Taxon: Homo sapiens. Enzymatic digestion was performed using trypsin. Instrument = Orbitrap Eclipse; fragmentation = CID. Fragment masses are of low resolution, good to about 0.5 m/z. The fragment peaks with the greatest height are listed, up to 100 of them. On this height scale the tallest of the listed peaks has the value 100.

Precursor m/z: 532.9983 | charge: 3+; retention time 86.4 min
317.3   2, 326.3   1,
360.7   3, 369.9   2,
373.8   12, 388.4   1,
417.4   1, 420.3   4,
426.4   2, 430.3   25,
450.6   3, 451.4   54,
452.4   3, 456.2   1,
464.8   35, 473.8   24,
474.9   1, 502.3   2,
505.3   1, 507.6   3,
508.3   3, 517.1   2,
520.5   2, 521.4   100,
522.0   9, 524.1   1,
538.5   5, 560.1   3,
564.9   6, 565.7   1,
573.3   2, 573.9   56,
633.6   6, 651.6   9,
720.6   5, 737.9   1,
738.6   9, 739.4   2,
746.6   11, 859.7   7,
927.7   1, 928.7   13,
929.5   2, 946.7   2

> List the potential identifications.
[+304.2071]-EAQLLSLSK[+304.2071] (confidence 99%)

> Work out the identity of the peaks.
b7-H2O++ or y2-NH3 = 521.4 | b8++ = 573.9 | y1 = 451.4 | b6-H2O++ = 464.8 | b5++ = 430.3 | b6++ = 473.8 | b6-H2O = 928.7 | b4++ = 373.8 | b4 = 746.6 | y3 = 651.6 | y4 = 738.6 | b5 = 859.7 | b8-H2O++ = 564.9 | y4-H2O = 720.6 | y2 = 538.5 | y1 13C = 452.4 | y4++ = 369.9 | b6-H2O 13C = 929.5 | b6 = 946.7